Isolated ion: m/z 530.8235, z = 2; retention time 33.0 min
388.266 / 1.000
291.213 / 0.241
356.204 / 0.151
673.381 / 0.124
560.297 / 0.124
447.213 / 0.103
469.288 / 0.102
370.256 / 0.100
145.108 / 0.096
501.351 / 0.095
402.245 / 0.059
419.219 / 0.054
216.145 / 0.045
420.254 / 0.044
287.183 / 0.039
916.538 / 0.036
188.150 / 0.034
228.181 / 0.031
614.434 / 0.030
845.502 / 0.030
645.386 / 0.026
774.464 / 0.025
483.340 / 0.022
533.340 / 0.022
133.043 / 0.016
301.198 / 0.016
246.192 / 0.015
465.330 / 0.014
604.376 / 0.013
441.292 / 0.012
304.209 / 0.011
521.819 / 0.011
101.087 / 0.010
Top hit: [iTRAQ4plex]-AAC[Carbamidomethyl]LLPK[iTRAQ4plex]
Est. probability: 99%
Error: -2.8 ppm; Intensity explained: 81%; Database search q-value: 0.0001; Protein: Albumin (ALB, P02768); Observed mass: 1059.632 Da; Residues the ladder does not order: none
Fragment assignments:
ion	m/z
Imm-C(cam)	133.043
cleaved tag	145.108
a_1	188.150
b_1	216.145
b_2	287.183
y_1	291.213
y_2-H2O	370.256
y_2	388.266
a_3	419.219
b_3	447.213
y_3-H2O	483.340
y_3	501.351
precursor-H2O 2+	521.819
b_4	560.297
y_4	614.434
a_5	645.386
b_5	673.381
y_5	774.464
y_6	845.502

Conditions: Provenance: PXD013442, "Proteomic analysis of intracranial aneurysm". Organism of origin: Homo sapiens. Sample conditions: material: brain vessel tissue; groups in itraq mix: control and three intracranial aneurysm subgroups (pooled). The proteins were cleaved with trypsin. Mass spectrometer: LTQ Orbitrap. Fragmentation method: HCD.